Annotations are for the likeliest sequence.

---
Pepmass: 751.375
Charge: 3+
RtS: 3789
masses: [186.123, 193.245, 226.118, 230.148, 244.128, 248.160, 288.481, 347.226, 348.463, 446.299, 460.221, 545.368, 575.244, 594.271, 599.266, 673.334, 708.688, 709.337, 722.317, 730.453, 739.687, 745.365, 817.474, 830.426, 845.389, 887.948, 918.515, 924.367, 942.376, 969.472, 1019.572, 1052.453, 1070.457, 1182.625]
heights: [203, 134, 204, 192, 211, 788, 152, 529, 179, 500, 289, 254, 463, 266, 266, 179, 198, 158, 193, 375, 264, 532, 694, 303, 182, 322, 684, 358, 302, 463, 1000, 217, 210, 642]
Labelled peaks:
186.123	internal-GK
230.148	y2-H2O+
244.128	internal-DK
248.160	y2+
347.226	y3+
446.299	y4+
460.221	b4-H2O+
545.368	y5+
575.244	b5-H2O+
722.317	b6-H2O+
730.453	y7+
745.365	p-H2O+++
817.474	y8+
830.426	y15++
845.389	b15-H2O++
887.948	y16++
918.515	y9+
924.367	b8-H2O+
942.376	b8+
969.472	y17++
1019.572	y10+
1052.453	b9-H2O+
1070.457	b9+
1182.625	y11+
Peptide matches:
#1 EGKYDFSDKYTTSNAVVVTK	99%
Mods: none | Theoretical neutral mass: 2251.1008 Da | Share of listed intensity explained: 83% | Cleavages seen: 13 of 19 | Protein match: Cystine ABC transporter (Substrate-binding lipoprotein) (BATR1942_20480, A0ABM5M4V6) | Position in protein: 119-138 | Neutral mass: 2251.103 Da

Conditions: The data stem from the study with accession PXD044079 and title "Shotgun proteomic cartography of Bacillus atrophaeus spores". Species: Bacillus atrophaeus ATCC 9372. Enzyme: trypsin. The instrument was Q Exactive HF.